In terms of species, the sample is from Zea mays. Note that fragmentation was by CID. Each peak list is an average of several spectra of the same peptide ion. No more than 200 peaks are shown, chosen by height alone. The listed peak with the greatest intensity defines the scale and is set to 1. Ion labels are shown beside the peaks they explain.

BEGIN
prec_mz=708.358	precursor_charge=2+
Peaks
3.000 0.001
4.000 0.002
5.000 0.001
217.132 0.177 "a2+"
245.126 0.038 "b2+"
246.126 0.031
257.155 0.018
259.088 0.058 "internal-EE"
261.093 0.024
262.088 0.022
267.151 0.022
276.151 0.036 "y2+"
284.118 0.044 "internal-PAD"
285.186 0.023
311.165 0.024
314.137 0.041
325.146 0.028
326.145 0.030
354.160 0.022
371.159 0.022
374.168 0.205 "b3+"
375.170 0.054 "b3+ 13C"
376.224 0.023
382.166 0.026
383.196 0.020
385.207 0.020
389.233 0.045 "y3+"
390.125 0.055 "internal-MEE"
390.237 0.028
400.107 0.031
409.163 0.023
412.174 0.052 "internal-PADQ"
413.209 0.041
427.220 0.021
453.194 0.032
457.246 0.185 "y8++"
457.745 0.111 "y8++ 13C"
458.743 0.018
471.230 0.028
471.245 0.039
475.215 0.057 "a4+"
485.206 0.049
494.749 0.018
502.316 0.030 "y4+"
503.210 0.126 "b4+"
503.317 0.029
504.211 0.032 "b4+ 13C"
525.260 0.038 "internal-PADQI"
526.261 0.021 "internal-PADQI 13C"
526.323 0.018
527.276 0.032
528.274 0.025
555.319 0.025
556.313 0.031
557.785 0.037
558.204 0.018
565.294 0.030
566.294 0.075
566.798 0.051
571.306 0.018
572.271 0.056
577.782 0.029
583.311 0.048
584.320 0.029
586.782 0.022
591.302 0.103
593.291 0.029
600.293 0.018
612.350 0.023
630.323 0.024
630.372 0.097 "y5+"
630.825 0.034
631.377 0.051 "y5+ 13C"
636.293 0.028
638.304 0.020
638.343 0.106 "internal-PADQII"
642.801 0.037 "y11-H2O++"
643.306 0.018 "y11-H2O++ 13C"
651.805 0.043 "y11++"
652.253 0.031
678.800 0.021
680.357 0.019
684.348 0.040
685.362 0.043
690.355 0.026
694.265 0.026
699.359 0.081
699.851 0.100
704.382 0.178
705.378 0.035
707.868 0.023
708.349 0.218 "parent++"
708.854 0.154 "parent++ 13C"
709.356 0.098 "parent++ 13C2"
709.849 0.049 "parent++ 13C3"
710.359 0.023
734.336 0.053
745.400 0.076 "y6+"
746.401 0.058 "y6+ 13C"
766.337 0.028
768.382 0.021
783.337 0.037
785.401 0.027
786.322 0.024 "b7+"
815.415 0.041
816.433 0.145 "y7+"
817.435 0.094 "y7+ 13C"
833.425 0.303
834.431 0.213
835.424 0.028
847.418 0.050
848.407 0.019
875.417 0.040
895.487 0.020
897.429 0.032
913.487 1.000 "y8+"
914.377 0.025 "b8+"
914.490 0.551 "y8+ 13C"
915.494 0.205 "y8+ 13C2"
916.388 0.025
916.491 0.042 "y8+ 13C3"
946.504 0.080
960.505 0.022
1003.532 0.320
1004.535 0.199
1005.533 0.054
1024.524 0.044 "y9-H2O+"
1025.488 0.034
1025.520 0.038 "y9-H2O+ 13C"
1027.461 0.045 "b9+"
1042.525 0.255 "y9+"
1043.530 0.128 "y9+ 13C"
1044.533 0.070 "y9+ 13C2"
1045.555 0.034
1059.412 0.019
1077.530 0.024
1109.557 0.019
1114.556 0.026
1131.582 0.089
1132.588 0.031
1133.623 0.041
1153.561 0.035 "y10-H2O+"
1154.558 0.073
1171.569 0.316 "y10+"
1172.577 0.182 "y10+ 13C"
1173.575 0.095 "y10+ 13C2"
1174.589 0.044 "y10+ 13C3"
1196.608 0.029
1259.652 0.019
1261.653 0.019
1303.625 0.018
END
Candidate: LMEEPADQIIEK 99%
PTMs: none